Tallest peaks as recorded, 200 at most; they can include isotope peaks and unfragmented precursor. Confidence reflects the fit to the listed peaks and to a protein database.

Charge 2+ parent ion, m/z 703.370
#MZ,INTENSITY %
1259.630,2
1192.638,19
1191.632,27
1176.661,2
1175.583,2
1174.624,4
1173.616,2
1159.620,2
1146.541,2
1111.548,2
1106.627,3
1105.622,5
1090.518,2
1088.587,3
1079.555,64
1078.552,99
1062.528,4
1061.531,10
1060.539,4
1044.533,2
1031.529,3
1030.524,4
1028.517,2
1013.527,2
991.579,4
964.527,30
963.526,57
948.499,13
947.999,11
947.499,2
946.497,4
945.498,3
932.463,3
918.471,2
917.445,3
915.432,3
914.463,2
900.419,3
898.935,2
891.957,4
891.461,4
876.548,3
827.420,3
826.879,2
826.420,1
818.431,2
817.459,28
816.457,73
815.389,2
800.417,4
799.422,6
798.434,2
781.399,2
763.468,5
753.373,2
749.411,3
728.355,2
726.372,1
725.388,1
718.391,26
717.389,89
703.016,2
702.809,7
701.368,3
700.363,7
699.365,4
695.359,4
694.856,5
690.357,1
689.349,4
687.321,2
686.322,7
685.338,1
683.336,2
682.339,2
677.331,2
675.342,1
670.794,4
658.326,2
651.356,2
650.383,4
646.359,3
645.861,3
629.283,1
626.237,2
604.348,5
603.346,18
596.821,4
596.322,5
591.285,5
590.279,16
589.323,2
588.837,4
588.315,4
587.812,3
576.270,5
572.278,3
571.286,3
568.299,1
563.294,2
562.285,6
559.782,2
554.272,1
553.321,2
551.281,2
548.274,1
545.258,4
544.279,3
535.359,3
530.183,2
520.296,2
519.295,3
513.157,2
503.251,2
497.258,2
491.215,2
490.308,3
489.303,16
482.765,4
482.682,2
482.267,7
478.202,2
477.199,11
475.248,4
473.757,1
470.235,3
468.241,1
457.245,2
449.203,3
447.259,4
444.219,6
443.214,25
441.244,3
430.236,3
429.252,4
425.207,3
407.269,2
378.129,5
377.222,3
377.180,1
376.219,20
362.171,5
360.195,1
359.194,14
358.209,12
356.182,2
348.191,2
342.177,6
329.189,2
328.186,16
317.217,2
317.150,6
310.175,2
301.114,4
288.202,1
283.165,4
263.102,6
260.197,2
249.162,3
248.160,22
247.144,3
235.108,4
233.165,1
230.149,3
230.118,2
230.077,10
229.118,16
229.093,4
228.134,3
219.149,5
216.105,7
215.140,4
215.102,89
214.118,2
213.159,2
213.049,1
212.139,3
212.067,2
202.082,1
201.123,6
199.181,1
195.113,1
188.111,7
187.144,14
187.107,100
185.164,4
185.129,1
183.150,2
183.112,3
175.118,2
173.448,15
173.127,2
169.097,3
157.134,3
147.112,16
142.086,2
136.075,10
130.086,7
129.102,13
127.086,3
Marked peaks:
mz,ion
147.112,y(1) +K
248.160,y(2) +T
376.219,y(3) +Q
489.303,y(4) +I
603.346,y(5) +N
717.389,y(6) +N
359.194,y(6)(2+)
816.457,y(7) +V
963.526,y(8) +F
482.267,y(8)(2+)
1078.552,y(9) +D
1191.632,y(10) +I
596.322,y(10)(2+)
645.861,y(11)(2+) +V
215.102,b(2) +DV
328.186,b(3) +I
443.214,b(4) +D
590.279,b(5) +F
689.349,b(6) +V
1030.524,b(9) +NNI
1259.630,b(11) +QT
129.102,y(1)-H2O
130.086,y(1)-NH3
230.149,y(2)-H2O
358.209,y(3)-H2O
700.363,y(6)-NH3
946.497,y(8)-NH3
473.757,y(8)-NH3(2+)
1060.539,y(9)-H2O
1061.531,y(9)-NH3
1173.616,y(10)-H2O
587.812,y(10)-NH3(2+)
310.175,b(3)-H2O
425.207,b(4)-H2O
187.107,a(2)
562.285,a(5)
694.856,precursor-NH3(2+)
185.164,internal VI-CO
201.123,internal ID-CO
213.159,internal VI
214.118,internal VN
219.149,internal FV-CO
228.134,internal NI
229.093,internal NN
229.118,internal ID
235.108,internal DF-CO
247.144,internal FV
263.102,internal DF
342.177,internal NNI
362.171,internal DFV
441.244,internal VNNI
470.235,internal NNIQ
188.111,a(2)+i
216.105,b(2)+i
249.162,y(2)+i
329.189,b(3)+i
377.222,y(3)+i
444.219,b(4)+i
482.765,y(8)(2+)+i
490.308,y(4)+i
563.294,a(5)+i
588.315,y(10)-NH3(2+)+i
591.285,b(5)+i
596.821,y(10)(2+)+i
604.348,y(5)+i
646.359,y(11)(2+)+i
690.357,b(6)+i
695.359,precursor-NH3(2+)+i
701.368,y(6)-NH3+i
718.391,y(6)+i
817.459,y(7)+i
947.499,y(8)-NH3+i
964.527,y(8)+i
1031.529,b(9)+i
1062.528,y(9)-NH3+i
1079.555,y(9)+i
1192.638,y(10)+i
Candidate sequences:
1. DVIDFVNNIQTK, 99%
Elemental formula: C62H100N16O21; Monoisotopic mass: 1404.7249 Da; Backbone bonds with an ion: 11 of 11; Source protein: Pyruvate synthase (nifJ, C0D1Y1); Species: [Clostridium] asparagiforme; Precursor neutral mass: 1404.725 Da

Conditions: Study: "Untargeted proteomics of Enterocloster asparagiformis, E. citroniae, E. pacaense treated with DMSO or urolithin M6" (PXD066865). Sample details: material: cell lysate; treatment: vehicle (DMSO); time: 4 h. Proteins were digested with trypsin. Instrument for these spectra: Orbitrap Fusion.